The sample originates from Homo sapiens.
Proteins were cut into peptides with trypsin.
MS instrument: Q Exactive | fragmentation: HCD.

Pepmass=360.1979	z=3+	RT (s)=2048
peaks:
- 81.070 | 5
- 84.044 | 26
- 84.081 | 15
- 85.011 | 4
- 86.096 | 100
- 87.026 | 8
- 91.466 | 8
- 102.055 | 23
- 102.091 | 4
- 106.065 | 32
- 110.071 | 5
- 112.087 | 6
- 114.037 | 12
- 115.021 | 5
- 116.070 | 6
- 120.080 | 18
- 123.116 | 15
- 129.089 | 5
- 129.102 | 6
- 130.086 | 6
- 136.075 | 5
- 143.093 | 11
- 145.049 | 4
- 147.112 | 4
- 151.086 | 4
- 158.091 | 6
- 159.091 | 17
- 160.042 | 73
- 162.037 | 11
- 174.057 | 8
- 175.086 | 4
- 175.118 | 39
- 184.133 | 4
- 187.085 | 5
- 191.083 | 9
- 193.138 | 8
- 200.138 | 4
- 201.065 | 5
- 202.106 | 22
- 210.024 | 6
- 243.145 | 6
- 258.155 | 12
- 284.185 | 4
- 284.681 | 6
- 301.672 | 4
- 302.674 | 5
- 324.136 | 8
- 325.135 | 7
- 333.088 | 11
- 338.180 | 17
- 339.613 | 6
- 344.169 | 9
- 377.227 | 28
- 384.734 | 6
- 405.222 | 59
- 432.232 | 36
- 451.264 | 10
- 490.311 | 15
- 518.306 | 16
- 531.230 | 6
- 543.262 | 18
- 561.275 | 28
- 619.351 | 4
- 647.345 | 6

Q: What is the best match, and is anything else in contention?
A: RTFLEAWR (very strong, 99%)

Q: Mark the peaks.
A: 84.044 -> imm(E-H2O) | 86.096 -> imm(L/I) | 102.055 -> imm(E) | 112.087 -> imm(R-NH3) | 120.080 -> imm(F) | 158.091 -> y1-NH3 | 159.091 -> imm(W) | 175.118 -> y1 | 258.155 -> b2 | 344.169 -> y2-NH3 | 377.227 -> a3 | 405.222 -> b3 | 432.232 -> y3 | 490.311 -> a4 | 518.306 -> b4 | 543.262 -> y4-H2O | 561.275 -> y4 | 619.351 -> a5 | 647.345 -> b5

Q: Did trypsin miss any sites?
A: The number of missed sites is 1: after R1.

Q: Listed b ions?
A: b2, b3, b4 and b5.